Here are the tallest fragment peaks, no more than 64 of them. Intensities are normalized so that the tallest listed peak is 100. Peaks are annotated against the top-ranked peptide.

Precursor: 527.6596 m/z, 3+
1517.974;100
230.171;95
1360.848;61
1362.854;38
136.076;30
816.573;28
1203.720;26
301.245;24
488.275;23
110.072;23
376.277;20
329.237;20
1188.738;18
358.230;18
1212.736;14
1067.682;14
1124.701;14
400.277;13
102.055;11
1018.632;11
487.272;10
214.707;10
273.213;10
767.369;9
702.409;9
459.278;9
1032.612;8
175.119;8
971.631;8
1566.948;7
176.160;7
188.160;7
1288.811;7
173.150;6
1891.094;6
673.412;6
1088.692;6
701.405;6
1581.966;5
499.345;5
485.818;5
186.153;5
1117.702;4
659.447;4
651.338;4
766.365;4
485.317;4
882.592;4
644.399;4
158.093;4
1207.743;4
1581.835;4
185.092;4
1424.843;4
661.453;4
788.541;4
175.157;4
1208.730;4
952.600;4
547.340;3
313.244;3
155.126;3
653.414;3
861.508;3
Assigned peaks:
whole tag 230.17
a1 301.25
b1 329.24
y1 376.28
b2 400.28
b3 499.35
a5 673.41
b5 701.41
y3-CH4SO 816.57
y5-CH4SO 1018.63
y6-CH4SO 1117.70
y7-CH4SO 1188.74
Suggested sequence: [+229.1629]-VAVSDM[+15.9949]K[+229.1629]K[+229.1629]
Confidence in the match: strong
Mods: a TMT 6/10/11-plex tag on the N-terminus, oxidation on M6, a TMT 6/10/11-plex tag on K7 and a TMT 6/10/11-plex tag on K8
Elemental formula: C61[13C]12H128N13[15N]3O19S
Calculated mass: 1579.9576 Da
Error: -0.4 ppm
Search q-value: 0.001
Protein: Cytoplasmic aconitate hydratase (ACO1, P21399)
Protein positions: 380-387
Measured neutral mass: 1579.957 Da

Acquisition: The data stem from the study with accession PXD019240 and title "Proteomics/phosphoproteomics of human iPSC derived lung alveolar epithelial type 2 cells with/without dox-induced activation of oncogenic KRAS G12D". The sample was obtained from Homo sapiens. Sample details: strain: iPSC line with NKX2-1 GFP and SFTPC tdTomato reporters; material: iPSC-derived alveolar epithelial type 2 cells; genotype: doxycycline-inducible KRAS G12D in AAVS1; extract: whole proteome; tmt mix: doxycycline vs vehicle. Protease used: trypsin. Tandem mass spectra were obtained on Q Exactive HF-X. The software merged each recognised isotope cluster into one peak at charge 1.